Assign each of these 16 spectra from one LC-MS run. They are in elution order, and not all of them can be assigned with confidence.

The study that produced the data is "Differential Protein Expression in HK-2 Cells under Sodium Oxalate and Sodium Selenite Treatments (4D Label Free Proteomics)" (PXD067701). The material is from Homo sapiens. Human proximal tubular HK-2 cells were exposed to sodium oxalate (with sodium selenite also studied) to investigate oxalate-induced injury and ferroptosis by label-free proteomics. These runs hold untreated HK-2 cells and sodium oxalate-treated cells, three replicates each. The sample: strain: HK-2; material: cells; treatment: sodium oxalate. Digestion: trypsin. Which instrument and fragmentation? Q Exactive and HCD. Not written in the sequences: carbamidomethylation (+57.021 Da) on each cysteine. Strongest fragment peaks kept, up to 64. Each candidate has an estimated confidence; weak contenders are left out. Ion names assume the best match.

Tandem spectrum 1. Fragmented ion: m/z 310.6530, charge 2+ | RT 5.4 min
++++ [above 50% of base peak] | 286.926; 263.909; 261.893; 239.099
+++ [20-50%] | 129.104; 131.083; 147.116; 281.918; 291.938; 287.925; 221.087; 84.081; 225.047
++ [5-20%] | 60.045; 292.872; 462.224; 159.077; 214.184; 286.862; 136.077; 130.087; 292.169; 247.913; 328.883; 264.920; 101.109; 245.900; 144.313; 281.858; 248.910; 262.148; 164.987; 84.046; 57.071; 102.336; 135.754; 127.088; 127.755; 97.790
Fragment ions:
60.045	Imm-S
131.083	a2
159.077	b2
462.224	y5
Sequence: GTSAADV, probability 60%; alternatively none of these, probability 40%
Neutral mass: 619.291 Da

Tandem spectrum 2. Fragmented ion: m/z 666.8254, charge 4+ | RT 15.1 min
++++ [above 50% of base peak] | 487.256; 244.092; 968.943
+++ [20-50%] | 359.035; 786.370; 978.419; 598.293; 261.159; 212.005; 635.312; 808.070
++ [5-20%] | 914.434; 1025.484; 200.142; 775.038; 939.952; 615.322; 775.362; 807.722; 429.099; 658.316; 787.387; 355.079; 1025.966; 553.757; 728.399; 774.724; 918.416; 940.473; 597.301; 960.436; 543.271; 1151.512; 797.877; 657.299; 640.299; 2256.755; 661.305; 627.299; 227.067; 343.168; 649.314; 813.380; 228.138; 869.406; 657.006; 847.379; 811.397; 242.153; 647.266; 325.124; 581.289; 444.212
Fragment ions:
200.142	int(QV-CO)
227.067	b2-NH3
228.138	int(QV)
242.153	int(IQ)
244.092	b2
261.159	y2
343.168	b3
444.212	int(AEKD)
487.256	y4
597.301	y5-H2O
598.293	y5-NH3
615.322	y5
728.399	y6
786.370	b7
807.722	y21(3+)
811.397	b14(2+)
939.952	y16(2+)
960.436	b17-NH3(2+)
968.943	b17(2+)
1025.484	b18(2+)
Sequence: DQVAEKDPTQHKEDEGEIQPENK, probability 90%
Precursor mass error: +15.5 ppm | Neutral mass: 2663.272 Da

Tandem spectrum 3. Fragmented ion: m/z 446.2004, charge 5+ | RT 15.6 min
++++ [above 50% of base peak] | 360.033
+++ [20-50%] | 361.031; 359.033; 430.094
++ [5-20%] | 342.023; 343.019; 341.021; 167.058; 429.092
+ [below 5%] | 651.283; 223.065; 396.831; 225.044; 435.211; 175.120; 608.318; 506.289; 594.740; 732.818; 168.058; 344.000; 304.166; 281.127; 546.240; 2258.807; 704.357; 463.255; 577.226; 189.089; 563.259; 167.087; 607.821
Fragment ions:
175.120	y1
304.166	y2
396.831	b9(3+)
435.211	y3
546.240	y4-NH3
563.259	y4
594.740	b9(2+)
651.283	b10(2+)
732.818	b11(2+)
Sequence: HQHM[+15.9949]HDRDDLYAEQMER, probability 90%
Precursor mass error: +14.6 ppm | Neutral mass: 2225.966 Da

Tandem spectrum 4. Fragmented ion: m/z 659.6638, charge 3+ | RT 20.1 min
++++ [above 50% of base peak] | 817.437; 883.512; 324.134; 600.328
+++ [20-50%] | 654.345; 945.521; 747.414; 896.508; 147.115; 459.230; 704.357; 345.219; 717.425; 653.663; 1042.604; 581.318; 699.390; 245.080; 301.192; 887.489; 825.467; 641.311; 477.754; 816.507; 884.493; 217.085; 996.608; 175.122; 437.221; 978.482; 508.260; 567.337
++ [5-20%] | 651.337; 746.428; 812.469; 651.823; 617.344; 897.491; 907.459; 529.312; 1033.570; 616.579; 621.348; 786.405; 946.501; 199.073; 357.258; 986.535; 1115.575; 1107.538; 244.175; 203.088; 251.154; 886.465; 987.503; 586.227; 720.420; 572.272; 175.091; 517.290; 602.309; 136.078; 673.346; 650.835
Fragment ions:
136.078	Imm-Y
147.115	y1
217.085	a2
245.080	b2
345.219	y3
477.754	y8(2+)
653.663	prec-H2O(3+)
704.357	y6
786.405	y13-NH3(2+)
817.437	y7
Sequence: EDGSKYETIHLTEEPTK, probability 90%
Precursor mass error: +16.2 ppm | Neutral mass: 1975.970 Da

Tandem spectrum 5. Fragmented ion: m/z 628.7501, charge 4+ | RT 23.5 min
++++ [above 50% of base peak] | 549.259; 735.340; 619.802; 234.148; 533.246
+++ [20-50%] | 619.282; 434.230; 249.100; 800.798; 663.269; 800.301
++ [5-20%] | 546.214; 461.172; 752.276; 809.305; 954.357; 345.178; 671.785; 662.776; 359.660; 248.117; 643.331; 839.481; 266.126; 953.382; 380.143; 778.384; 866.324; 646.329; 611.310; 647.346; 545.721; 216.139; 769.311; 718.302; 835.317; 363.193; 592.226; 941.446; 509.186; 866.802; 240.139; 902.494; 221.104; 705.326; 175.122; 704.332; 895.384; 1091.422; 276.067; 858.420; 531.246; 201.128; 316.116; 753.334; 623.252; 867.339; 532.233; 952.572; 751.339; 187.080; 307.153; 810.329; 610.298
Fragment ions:
216.139	y2-H2O
234.148	y2
248.117	b2-H2O
249.100	b2-NH3
266.126	b2
276.067	int(CD)
316.116	int(DAE)
345.178	y3-H2O
359.660	y6-NH3(2+)
363.193	y3
380.143	b3-NH3
434.230	y4
509.186	b4-NH3
531.246	y5-H2O
532.233	y5-NH3
545.721	b9-H2O(2+)
546.214	b9-NH3(2+)
549.259	y5
662.776	b11-H2O(2+)
663.269	b11-NH3(2+)
671.785	b11(2+)
735.340	y6
752.276	b6-NH3
769.311	b6
800.301	b13-H2O(2+)
800.798	b13-NH3(2+)
809.305	b13(2+)
953.382	b8-H2O
954.357	b8-NH3
1091.422	b9-NH3
Sequence: QHMENEMAHYACDCWDAESK, probability 90%
Precursor mass error: +14.5 ppm | Neutral mass: 2510.971 Da

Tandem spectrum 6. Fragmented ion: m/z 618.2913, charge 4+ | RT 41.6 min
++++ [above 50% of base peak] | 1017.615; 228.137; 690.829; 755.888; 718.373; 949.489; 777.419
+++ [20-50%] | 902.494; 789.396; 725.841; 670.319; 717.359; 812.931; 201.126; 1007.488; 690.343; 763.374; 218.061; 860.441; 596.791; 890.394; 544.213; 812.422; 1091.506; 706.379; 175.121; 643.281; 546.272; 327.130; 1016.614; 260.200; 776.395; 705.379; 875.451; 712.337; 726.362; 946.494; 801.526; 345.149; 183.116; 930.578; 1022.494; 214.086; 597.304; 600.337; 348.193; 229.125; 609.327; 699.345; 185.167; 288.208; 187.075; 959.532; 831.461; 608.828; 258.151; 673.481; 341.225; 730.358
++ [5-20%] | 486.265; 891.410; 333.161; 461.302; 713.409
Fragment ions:
348.193	y4
544.213	b4
596.791	y12(2+)
643.281	b5
670.319	y13(2+)
725.841	y14-NH3(2+)
1091.506	y11
Sequence: HYQDVSCLQFTGDSSHFISGGK, probability 90%
Precursor mass error: +13.8 ppm | Neutral mass: 2469.136 Da

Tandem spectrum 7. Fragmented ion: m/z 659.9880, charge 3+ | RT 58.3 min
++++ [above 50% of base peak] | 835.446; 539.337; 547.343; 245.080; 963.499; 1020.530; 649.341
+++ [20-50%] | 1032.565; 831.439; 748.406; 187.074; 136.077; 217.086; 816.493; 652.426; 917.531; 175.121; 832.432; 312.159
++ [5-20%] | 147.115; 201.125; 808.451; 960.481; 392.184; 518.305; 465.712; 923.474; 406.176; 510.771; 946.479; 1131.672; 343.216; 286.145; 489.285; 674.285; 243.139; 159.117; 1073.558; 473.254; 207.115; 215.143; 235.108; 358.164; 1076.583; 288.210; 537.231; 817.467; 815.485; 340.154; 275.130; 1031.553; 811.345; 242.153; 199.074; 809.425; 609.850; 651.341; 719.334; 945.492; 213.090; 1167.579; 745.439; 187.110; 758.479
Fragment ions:
175.121	y1
235.108	a2
288.210	y2
406.176	b6(2+)
510.771	y8(2+)
537.231	b4
674.285	b5
808.451	y6
811.345	b6
923.474	y7
1020.530	y8
Sequence: DFHHHHFPDMEIFLR, probability 90%
Precursor mass error: +16.0 ppm | Neutral mass: 1976.942 Da
Apparently also in the isolation window: EDIQSVMTEIR (2+, m/z 660.84): b2 245.080, b3 358.164, y5 649.341, y6 748.406, y7 835.446, y8 963.499, y9 1076.583

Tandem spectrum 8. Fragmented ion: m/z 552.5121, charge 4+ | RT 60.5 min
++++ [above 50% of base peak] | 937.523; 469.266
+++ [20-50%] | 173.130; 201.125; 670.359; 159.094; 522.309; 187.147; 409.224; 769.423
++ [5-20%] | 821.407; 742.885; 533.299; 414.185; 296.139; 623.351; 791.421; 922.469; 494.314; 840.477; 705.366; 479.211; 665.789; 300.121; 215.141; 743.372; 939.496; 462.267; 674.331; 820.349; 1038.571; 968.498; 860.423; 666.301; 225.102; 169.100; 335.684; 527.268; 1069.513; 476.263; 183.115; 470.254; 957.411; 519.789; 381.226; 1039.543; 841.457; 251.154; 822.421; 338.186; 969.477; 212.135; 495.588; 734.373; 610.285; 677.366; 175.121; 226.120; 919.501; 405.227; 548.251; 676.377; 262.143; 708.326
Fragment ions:
159.094	Imm-W
175.121	y1
414.185	b3
479.211	y8(2+)
527.268	b4
548.251	prec-NH3(4+)
610.285	y10(2+)
665.789	y11-NH3(2+)
674.331	b5
820.349	y7
860.423	b6
957.411	y8
Sequence: EHFIFWQVYHDSEEGQR, probability 90%
Precursor mass error: +14.7 ppm | Neutral mass: 2206.019 Da

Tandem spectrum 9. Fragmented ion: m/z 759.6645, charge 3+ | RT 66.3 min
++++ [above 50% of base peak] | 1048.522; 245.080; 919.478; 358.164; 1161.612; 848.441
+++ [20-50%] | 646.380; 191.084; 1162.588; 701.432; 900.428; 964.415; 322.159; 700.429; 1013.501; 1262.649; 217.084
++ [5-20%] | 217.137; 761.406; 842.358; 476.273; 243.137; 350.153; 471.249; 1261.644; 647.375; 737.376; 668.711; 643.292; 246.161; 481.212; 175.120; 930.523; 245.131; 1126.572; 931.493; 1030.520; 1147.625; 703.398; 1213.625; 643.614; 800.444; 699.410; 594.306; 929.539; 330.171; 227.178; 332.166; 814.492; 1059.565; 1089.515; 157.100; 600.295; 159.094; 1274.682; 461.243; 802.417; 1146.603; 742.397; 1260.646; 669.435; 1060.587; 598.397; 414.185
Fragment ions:
159.094	Imm-W
322.159	a2
350.153	b2
481.212	y4
594.306	y5
842.358	y15(2+)
964.415	y17(2+)
1089.515	y10
Sequence: YWPFSMDCTGTEAHISSCK, probability 60%; alternatively none of these, probability 40%
Neutral mass: 2275.972 Da

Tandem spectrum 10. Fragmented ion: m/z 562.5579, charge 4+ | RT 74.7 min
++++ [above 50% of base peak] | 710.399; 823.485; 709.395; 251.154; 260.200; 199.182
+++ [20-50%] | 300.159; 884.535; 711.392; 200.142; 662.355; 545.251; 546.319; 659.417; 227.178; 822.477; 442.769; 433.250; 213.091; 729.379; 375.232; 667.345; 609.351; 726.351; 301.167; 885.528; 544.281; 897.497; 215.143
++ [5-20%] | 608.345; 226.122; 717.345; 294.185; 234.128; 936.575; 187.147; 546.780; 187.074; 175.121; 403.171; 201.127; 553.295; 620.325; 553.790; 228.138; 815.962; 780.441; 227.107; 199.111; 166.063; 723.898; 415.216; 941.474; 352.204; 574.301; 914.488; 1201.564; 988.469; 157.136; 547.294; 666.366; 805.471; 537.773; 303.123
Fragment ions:
175.121	y1
200.142	a2
228.138	b2
667.345	y11(2+)
723.898	y12(2+)
726.351	b12-NH3(2+)
780.441	y13(2+)
815.962	y14(2+)
897.497	y15(2+)
Sequence: NLPEYALLCQEHAAVLLHR, probability 90%
Precursor mass error: +17.5 ppm | Neutral mass: 2246.202 Da

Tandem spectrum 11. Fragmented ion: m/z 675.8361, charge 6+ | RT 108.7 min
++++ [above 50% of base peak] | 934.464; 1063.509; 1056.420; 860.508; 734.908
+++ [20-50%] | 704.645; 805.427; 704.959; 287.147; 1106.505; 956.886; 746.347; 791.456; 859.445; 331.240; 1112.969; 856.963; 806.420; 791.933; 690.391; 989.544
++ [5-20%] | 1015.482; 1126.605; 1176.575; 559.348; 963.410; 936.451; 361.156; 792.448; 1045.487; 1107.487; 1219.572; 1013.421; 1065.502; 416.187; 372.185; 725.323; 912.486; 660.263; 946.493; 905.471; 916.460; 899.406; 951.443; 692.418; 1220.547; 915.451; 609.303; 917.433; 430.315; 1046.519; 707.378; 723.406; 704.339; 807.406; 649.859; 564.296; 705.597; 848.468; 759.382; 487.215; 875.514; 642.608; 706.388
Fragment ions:
642.608	b17(3+)
706.388	y12(2+)
734.908	y13(2+)
791.456	y14(2+)
856.963	y15(2+)
860.508	y7
934.464	y25(3+)
963.410	b17(2+)
989.544	y8
1056.420	b19(2+)
1112.969	b20(2+)
1126.605	y9
Sequence: AQPNHDPNTHHCLCGADADLIMLGLATHEPNFTIIR, probability 90%
Precursor mass error: +15.7 ppm | Neutral mass: 4048.973 Da

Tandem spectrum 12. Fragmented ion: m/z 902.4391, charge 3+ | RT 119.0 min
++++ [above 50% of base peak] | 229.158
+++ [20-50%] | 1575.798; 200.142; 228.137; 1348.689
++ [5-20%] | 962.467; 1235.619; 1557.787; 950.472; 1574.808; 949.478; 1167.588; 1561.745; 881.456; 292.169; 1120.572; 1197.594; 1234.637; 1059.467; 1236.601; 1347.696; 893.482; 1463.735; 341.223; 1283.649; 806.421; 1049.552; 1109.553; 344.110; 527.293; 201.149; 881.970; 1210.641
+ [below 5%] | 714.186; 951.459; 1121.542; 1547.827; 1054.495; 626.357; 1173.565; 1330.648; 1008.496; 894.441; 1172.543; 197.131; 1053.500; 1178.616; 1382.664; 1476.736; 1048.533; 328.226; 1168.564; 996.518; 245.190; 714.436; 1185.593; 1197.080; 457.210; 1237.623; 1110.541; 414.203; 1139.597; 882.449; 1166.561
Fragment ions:
996.518	b9
1059.467	y8
1172.543	y9
Sequence: DKLSNPLDICYDVLCENAYFQK, probability 60%; alternatively none of these, probability 40%
Neutral mass: 2704.295 Da

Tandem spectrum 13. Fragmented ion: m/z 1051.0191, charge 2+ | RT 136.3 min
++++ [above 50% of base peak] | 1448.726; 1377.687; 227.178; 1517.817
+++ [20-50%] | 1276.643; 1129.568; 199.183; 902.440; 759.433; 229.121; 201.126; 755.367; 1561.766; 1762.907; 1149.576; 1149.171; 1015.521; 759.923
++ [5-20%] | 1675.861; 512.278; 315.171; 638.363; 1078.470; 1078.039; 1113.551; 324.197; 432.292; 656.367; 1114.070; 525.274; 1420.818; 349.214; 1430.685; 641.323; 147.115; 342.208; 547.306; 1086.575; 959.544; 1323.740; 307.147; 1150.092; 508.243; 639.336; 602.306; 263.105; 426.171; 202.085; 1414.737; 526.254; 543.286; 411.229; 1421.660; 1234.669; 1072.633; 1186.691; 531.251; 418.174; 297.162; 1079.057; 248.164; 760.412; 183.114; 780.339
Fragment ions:
147.115	y1
263.105	b2
307.147	y2
418.174	y3-H2O
426.171	b3
1675.861	y14
Sequence: DFYLSIADHYVEVLECK, probability 90%
Precursor mass error: +17.2 ppm | Neutral mass: 2100.024 Da

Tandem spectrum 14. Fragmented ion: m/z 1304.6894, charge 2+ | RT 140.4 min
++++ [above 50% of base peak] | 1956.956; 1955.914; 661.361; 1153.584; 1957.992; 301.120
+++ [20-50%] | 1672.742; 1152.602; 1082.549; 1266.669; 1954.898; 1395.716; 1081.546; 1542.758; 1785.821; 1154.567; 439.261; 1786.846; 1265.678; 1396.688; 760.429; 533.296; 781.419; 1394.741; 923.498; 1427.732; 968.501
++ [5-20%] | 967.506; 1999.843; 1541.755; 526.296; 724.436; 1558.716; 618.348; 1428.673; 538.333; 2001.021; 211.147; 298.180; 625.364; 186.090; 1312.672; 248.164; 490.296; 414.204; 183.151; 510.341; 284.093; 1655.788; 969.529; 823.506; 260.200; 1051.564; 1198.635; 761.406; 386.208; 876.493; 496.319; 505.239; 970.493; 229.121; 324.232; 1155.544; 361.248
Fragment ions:
260.200	y2
298.180	int(SPI)
324.232	int(PII)
439.261	int(PIID)
496.319	b5
533.296	y5
538.333	int(PIIDV)
661.361	y7
724.436	b7
760.429	y8
823.506	b8
923.498	y9
1051.564	y10
1153.584	y21-NH3(2+)
1198.635	y11
1312.672	y12
1558.716	y14
1655.788	y15-NH3
1672.742	y15
Sequence: VVSPIIDVINMDNFQYVGASADLK, probability 90%
Precursor mass error: +14.9 ppm | Neutral mass: 2607.364 Da

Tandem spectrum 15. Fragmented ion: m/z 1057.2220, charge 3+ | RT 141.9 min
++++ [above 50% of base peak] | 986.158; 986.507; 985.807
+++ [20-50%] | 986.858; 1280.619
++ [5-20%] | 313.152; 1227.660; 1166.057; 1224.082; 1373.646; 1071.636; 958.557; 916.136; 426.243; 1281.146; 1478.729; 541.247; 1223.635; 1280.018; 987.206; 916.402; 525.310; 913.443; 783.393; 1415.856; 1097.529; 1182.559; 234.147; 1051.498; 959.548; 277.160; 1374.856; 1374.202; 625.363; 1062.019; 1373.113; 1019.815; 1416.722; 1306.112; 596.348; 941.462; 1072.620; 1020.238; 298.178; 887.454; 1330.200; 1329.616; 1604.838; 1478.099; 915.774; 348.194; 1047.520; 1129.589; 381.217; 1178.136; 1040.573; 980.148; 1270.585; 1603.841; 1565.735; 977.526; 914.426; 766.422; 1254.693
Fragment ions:
234.147	y2
381.217	y3
541.247	y4
783.393	y13(2+)
913.443	y7
1062.019	y18(2+)
1097.529	y19(2+)
1166.057	y20(2+)
1565.735	y13
1604.838	b15
Sequence: LTPISVLDHALESLDNLRPGDCIVCFSK, probability 90%
Precursor mass error: +15.6 ppm | Neutral mass: 3168.644 Da

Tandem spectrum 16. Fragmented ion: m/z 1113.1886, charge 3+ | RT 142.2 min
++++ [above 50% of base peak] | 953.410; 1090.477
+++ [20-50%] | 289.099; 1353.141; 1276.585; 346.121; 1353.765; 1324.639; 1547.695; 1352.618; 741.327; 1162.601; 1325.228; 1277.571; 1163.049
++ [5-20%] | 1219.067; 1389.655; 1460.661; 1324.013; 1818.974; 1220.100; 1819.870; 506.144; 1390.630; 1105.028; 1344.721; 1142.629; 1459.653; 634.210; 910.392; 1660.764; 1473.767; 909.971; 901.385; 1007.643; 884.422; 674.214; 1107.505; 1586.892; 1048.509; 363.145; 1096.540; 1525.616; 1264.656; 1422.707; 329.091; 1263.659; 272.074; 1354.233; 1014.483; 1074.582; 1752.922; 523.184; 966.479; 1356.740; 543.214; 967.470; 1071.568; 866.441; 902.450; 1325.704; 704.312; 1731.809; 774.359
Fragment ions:
272.074	b2-NH3
289.099	b2
329.091	b3-NH3
346.121	b3
506.144	b4
634.210	b5
674.214	b6-NH3
741.327	y5
774.359	y12(2+)
901.385	b8
953.410	y7
966.479	y16(2+)
1090.477	y8
1105.028	y18(2+)
1107.505	prec-NH3(3+)
1219.067	y20(2+)
1389.655	y10
1460.661	y11
1547.695	y12
1660.764	y13
1731.809	y14
Sequence: CQGCQGPILDNYISALSALWHPDCFVCR, probability 99%
Precursor mass error: +15.1 ppm | Neutral mass: 3336.544 Da